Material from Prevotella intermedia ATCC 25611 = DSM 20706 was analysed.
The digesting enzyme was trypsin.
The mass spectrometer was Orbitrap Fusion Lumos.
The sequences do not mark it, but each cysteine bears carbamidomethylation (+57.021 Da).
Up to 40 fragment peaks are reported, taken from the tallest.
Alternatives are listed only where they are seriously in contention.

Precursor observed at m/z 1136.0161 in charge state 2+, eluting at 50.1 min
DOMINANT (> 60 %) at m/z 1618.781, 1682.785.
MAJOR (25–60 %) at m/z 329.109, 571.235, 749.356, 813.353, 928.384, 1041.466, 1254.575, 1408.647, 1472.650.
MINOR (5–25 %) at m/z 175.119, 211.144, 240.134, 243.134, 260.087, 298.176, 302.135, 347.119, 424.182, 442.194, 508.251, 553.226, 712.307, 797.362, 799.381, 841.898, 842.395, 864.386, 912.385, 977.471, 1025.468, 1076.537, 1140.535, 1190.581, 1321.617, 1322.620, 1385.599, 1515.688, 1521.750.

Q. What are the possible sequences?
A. SDGSLEPLSMNVIDTGM[+15.9949]GFER (99%)

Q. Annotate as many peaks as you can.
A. y1 (175.12), internal-PL (211.14), internal-LE (243.13), b3 (260.09), internal-PLS (298.18), b4-H2O (329.11), b4 (347.12), b5-H2O (442.19), y4 (508.25), b6-H2O (571.24), y6 (712.31), y7-CH4SO (749.36), b8 (799.38), y7 (813.35), y15++ (841.90), y15++ isotope (842.40), y8-CH4SO (864.39), y8 (928.38), y9-CH4SO (977.47), y9 (1041.47), y10-CH4SO (1076.54), y10 (1140.54), y11-CH4SO (1190.58), y11 (1254.58), y12-CH4SO (1321.62), y12-CH4SO isotope (1322.62), y13-CH4SO (1408.65), y13 (1472.65), y15-CH4SO (1618.78), y15 (1682.79)

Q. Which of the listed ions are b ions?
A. b3, b4 and b8.